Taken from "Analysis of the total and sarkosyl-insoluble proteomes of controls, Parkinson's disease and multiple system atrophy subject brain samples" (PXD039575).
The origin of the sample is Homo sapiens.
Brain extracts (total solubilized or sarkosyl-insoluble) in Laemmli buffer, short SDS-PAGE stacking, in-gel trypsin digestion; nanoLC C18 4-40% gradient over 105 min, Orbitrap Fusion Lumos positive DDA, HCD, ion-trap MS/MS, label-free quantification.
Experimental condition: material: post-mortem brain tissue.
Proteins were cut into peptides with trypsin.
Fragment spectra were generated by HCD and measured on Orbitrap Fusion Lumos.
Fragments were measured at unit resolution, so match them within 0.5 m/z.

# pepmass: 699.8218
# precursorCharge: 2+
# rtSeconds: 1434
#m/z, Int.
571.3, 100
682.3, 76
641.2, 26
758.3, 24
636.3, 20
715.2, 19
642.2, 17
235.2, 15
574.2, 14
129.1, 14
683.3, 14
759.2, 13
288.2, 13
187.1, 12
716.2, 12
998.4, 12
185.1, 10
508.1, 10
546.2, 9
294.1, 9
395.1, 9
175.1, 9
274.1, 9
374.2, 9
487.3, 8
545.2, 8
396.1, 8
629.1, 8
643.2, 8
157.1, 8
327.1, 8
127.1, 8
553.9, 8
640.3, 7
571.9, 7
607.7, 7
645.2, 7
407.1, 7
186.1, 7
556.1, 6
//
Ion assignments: 641.2 [y5+] | 758.3 [b7+] | 759.2 [b7+ 13C] | 998.4 [y8+] | 185.1 [b2+] | 294.1 [y2+] | 157.1 [a2+] | 607.7 [y10++] | 407.1 [y3+]
Proposed peptide: LATDKNDPHLC[Carbamidomethyl]D
Probability: 0.99
Precursor error: +3.2 ppm
Share of listed intensity explained: 20%
Bond coverage: 5 of 11
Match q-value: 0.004
From protein: Ferritin heavy chain (FTH1, P02794)
Position in protein: 121-132
Measured neutral mass: 1397.629 Da
Cleavage: one end was not made by the enzyme
Order not shown by the fragments: L1-A2, T3-D4, K5-D7, P8-H9, C11-D12